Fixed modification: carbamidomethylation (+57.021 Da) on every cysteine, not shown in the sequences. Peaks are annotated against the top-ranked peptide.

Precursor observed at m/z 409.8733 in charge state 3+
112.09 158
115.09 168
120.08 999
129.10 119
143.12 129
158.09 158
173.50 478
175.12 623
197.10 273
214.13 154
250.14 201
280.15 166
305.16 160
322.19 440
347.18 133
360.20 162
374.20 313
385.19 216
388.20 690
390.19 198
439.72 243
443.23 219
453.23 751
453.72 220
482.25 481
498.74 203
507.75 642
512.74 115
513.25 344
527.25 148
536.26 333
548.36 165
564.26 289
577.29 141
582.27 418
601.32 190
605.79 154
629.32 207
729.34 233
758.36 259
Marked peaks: 175.12 = y1+ | 322.19 = y2+ | 453.23 = y3+ | 582.27 = y4+ | 729.34 = y5+ | 443.23 = y6++ | 507.75 = y7++ | 214.13 = b2+ | 250.14 = b4++ | 388.20 = b6++ | 453.72 = b7++ | 527.25 = b8++ | 158.09 = y1-NH3+ | 305.16 = y2-NH3+ | 564.26 = y4-H2O+ | 498.74 = y7-H2O++ | 197.10 = b2-NH3+ | 482.25 = b4-NH3+ | 629.32 = b5-NH3+ | 758.36 = b6-NH3+ | 112.09 = immonium R-NH3 | 120.08 = immonium F
Top hit: GRERFEMFR [0.99]
Molecular formula: C53H82N18O14S | Explained intensity: 68% | Cleavages seen: 7 of 8 | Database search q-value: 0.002 | Protein's organism: Homo sapiens | Residues whose order the peaks leave open: G1-R2

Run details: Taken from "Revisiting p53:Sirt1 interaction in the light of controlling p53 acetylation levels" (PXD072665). The sample was obtained from Homo sapiens. Sample conditions: material: recombinant acetylated p53 with Sirt1; genotype: p53 wild type (tetrameric), acetylated by p300; treatment: Sirt1 deacetylation with NAD+; time: 0 min after Sirt1 addition; extract: ArgC digest. Method used for fragmentation: HCD.